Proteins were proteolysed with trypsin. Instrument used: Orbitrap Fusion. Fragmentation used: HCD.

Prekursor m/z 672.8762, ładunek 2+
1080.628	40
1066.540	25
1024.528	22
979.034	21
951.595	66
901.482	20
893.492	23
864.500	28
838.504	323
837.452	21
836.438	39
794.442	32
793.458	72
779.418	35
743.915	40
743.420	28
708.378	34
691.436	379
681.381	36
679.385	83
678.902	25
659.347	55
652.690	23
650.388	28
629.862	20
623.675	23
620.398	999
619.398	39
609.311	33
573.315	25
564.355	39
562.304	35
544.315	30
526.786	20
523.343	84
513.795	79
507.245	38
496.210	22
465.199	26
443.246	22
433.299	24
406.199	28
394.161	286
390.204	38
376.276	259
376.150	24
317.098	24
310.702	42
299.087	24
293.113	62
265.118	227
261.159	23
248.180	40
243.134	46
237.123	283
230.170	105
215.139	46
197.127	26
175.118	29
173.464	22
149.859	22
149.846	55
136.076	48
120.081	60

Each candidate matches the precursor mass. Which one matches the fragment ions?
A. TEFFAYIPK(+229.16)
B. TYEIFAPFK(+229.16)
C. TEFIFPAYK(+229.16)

B fits best.

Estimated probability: 0.99
Identified fragments: 120.081 is F immonium | 136.076 is Y immonium | 215.139 is EI-CO internal | 230.170 is intact tag | 237.123 is a2 | 243.134 is EI internal | 261.159 is IF internal | 265.118 is b2 | 293.113 is YE internal | 376.150 is b3-H2O | 376.276 is y1 | 390.204 is EIF internal | 394.161 is b3 | 406.199 is YEI internal | 507.245 is b4 | 523.343 is y2 | 620.398 is y3 | 691.436 is y4 | 838.504 is y5 | 951.595 is y6 | 1080.628 is y7